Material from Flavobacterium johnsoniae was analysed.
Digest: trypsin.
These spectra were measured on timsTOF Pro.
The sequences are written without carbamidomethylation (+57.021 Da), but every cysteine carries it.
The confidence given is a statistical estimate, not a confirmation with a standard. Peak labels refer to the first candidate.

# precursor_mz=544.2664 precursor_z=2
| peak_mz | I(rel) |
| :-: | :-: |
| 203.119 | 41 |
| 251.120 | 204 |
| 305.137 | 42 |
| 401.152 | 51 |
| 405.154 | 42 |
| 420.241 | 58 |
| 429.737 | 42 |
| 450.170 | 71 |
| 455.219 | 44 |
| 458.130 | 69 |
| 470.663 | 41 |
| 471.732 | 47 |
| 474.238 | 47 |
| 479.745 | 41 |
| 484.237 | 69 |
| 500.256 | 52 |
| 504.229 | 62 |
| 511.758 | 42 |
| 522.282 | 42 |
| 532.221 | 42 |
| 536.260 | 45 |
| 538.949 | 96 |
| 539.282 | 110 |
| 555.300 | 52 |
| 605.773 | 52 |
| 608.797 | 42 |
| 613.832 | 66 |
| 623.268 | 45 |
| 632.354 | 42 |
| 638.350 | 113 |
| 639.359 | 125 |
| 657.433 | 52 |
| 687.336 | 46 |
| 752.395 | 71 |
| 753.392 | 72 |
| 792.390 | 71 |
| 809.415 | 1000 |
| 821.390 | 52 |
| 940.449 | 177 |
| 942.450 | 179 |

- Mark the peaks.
  y5 539.282; y6 638.350; y7 752.395; y8 809.415; y9 940.449; y8-NH3 792.390; b5-NH3 532.221; a2 251.120

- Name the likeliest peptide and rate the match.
  FMGNVAGTYK (confidence 0.99)

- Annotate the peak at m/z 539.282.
  The peak at m/z 539.282 is assigned to y5, which represents the last 5 residues (AGTYK), charge 1+.

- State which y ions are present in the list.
  y5, y6, y7, y8 and y9.

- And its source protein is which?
  TonB-linked outer membrane protein, SusC/RagA family (SAMN05444388_10231, A0A1M5IDF3), residues 469 to 478.

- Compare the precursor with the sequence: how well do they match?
  The m/z calculates to 544.2657, so the error is +1.3 ppm.